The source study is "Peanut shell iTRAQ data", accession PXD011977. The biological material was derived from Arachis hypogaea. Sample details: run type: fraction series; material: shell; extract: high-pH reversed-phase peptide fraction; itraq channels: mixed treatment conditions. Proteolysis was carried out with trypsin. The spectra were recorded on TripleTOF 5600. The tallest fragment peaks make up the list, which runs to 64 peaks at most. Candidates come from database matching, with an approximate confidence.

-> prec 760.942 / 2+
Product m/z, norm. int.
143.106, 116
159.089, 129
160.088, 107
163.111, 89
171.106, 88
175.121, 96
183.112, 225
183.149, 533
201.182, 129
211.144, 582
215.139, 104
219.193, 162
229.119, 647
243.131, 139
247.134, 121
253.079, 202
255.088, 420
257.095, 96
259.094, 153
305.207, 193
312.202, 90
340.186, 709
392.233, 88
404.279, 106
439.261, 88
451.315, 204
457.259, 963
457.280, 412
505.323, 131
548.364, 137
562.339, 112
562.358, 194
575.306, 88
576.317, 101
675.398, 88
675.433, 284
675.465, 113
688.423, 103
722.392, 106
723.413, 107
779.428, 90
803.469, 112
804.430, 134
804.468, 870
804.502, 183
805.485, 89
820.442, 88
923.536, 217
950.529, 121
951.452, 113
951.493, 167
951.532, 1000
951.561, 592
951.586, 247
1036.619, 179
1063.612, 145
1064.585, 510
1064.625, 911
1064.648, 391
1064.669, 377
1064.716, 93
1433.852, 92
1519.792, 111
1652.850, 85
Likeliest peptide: (+304.21)-SLGLEFIPLEV (50%); alternatively (+304.21)-SLGIEFIPLEV (50%)
Neutral mass: 1519.869 Da
Marked peaks (best match): y2-H2O at 229.119, tag ion at 305.207, b1 at 392.233, y4-H2O at 439.261, y4 at 457.259, b2 at 505.323, b3 at 562.358, b4 at 675.433, b5 at 804.468, a6 at 923.536, b6 at 951.532, a7 at 1036.619, b7 at 1064.625